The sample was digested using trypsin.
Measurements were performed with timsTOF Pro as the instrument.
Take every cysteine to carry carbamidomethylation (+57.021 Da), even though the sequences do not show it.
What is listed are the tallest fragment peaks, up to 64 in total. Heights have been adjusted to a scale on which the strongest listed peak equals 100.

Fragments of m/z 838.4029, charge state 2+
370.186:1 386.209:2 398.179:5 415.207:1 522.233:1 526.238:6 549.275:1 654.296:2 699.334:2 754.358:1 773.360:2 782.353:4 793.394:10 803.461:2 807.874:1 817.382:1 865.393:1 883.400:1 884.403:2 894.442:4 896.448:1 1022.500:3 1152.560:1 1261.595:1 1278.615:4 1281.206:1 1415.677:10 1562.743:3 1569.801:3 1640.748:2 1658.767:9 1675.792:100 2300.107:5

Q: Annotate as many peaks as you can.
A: y(3) at 386.209 | y(4) at 549.275 | y(6) at 793.394 | y(7) at 894.442 | y(8) at 1022.500 | y(10) at 1278.615 | y(11) at 1415.677 | y(12) at 1562.743 | b(3) at 398.179 | b(4) at 526.238 | b(5) at 654.296 | b(6) at 782.353 | b(7) at 883.400 | y(10)-NH3 at 1261.595 | y(11)-H2O^2 at 699.334 | y(12)-NH3^2 at 773.360 | b(7)-H2O at 865.393 | a(3) at 370.186 | a(6) at 754.358 | precursor at 1675.792 | int PFYN at 522.233

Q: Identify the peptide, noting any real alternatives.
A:
- [Acetyl]-AFHQQQTPFYNPR, 99%

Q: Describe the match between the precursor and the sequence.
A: Expected m/z 838.4024; deviation +0.6 ppm.

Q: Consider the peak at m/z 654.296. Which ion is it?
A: The peak at m/z 654.296 comes from b(5), that is, the first 5 residues (AFHQQ), charge 1+.

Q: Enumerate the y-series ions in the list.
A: y3, y4, y6, y7, y8, y10, y11 and y12.

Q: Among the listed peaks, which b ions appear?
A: b3, b4, b5, b6 and b7.